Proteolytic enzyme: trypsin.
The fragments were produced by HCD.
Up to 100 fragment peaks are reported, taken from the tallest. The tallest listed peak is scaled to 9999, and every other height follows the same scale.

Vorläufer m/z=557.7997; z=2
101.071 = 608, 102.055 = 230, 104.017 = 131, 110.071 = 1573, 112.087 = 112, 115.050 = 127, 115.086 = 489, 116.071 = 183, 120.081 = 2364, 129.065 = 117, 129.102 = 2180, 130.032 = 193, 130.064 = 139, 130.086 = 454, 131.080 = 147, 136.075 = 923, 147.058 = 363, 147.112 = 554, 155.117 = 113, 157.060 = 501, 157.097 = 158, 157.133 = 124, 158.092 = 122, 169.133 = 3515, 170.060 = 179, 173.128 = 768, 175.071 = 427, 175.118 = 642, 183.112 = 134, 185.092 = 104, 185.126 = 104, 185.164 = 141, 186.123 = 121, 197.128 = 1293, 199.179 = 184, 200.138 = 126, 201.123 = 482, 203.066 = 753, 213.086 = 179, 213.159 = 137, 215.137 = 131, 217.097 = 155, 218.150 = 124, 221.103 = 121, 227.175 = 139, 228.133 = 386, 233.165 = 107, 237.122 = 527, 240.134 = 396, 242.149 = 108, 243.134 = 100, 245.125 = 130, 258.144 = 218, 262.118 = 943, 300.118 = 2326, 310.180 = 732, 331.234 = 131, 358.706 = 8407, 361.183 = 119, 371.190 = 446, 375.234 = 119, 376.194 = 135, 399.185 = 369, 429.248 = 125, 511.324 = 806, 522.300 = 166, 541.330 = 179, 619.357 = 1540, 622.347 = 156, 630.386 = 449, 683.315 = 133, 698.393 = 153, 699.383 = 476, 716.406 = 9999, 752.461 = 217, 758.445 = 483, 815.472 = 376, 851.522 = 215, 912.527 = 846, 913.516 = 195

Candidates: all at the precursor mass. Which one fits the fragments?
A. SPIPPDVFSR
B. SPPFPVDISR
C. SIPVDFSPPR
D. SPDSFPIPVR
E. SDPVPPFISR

Option E.

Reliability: very high
Ion assignments:
112.087 imm R-17
120.081 imm F
158.092 y1-17
169.133 internal PV-28
173.128 internal IS-28
175.071 a2
175.118 y1
183.112 internal IS-18
185.092 internal DP-28
197.128 internal PV
201.123 internal IS
203.066 b2
213.086 internal DP
245.125 y2-17
300.118 b3
310.180 y5^2
358.706 y6^2
371.190 a4
375.234 y3
399.185 b4
522.300 y4
619.357 y5
698.393 y6-18
699.383 y6-17
716.406 y6
815.472 y7
912.527 y8